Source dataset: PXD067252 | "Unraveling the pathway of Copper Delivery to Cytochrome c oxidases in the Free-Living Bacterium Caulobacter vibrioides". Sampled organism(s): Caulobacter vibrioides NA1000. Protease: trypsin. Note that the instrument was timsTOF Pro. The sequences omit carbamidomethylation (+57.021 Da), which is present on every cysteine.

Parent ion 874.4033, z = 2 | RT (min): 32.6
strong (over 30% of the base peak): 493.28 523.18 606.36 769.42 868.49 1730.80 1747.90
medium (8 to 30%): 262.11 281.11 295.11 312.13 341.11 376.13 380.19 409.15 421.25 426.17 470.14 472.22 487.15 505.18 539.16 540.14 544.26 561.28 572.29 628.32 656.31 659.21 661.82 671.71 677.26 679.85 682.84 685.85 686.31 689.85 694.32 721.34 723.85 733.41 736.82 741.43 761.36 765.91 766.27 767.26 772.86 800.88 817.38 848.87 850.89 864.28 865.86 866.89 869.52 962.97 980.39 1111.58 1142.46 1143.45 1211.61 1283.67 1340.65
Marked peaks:
262.11: y3
380.19: b3
493.28: b4
505.18: y6-H2O
523.18: y6
606.36: b5
661.82: b12-NH3++
741.43: a6
766.27: y8
769.42: b6
800.88: b15++
868.49: b7
1111.58: b9
1142.46: y11
Leading candidate: LEHLLYVNENGGM[Oxidation]GGE
Est. probability: 0.99
Lower-ranked matches: -
Mods: oxidation on M13 | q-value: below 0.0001 | Protein match: Phosphohistidine phosphatase SixA (sixA, A0A0H3C5R5) | Order taken from the database: L1-H3, G11-M13